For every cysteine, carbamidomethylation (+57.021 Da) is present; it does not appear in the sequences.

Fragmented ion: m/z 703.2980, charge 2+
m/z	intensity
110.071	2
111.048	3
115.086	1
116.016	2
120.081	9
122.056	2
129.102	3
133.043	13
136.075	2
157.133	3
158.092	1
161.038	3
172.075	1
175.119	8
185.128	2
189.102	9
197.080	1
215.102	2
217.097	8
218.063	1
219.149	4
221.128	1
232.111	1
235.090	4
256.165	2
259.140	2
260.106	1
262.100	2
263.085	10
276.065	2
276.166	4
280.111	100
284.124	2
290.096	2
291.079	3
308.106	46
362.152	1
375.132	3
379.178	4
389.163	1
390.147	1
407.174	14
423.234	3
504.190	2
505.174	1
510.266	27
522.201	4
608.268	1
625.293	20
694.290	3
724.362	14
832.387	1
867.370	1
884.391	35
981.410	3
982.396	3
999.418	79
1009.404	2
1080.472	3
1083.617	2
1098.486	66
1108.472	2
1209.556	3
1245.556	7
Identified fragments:
a2 280.111
y8 999.418
y9 1098.486
b2 308.106
y7 884.391
y4 510.266
y5 625.293
y6 724.362
b3 407.174
a1 133.043
immonium F 120.081
y1 175.119
y10 1245.556
b4 522.201
y2 276.166
a3 379.178
precursor-H2O++ 694.290
internal VDC 375.132
y3 423.234
y8-H2O 981.410
y8-NH3 982.396
y9-H2O 1080.472
b2-H2O 290.096
y2-NH3 259.140
internal DC 276.065
internal VD 215.102
b4-H2O 504.190
y7-NH3 867.370
b3-H2O 389.163
y1-NH3 158.092
y5-NH3 608.268
internal CV-CO 232.111
internal CV 260.106
Suggested sequence: CFVDCVDSFTR, 0.99
Calculated mass: 1404.5802 Da
Mass error: +0.9 ppm
Share of listed intensity explained: 85%
Organism: Brassica napus
Observed mass: 1404.581 Da
Residues the ladder does not order: none

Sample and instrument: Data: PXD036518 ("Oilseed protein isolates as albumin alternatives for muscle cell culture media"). Recorded for this sample: organism: Brassica napus; material: rapeseed protein isolate; extract: alkaline extraction, acid precipitation, soluble at pH 7.2, ultrafiltration 3 kDa. The peptides come from proteins digested with trypsin. Fragmentation by HCD; spectra measured on Orbitrap Exploris 480.